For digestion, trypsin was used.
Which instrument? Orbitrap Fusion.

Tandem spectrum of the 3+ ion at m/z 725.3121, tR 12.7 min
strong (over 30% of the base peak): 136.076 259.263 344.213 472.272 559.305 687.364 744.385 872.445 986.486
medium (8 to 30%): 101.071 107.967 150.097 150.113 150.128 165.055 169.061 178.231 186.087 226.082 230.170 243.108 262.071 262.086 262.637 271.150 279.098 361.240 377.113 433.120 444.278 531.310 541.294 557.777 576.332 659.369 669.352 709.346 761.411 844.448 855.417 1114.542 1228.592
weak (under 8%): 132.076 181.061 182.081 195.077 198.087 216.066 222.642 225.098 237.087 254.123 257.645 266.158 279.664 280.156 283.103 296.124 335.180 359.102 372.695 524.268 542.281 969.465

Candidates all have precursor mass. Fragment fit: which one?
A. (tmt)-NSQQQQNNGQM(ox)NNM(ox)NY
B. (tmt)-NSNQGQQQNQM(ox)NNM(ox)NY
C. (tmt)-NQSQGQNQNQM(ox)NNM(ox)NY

Final answer: C, (tmt)-NQSQGQNQNQM(ox)NNM(ox)NY.

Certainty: 99%
Annotation: 101.07: imm(Q); 136.08: imm(Y); 182.08: y1; 186.09: int(QG); 230.17: tag ion; 243.11: int(QN); 262.09: int(M(ox)N); 279.10: y2-NH3; 296.12: y2; 344.21: b1; 444.28: a2; 472.27: b2; 531.31: a3; 541.29: b3-H2O; 542.28: b3-NH3; 559.31: b3; 659.37: a4; 669.35: b4-H2O; 687.36: b4; 744.39: b5; 844.45: a6; 855.42: b6-NH3; 872.45: b6; 969.47: b7-NH3; 986.49: b7; 1114.54: b8; 1228.59: b9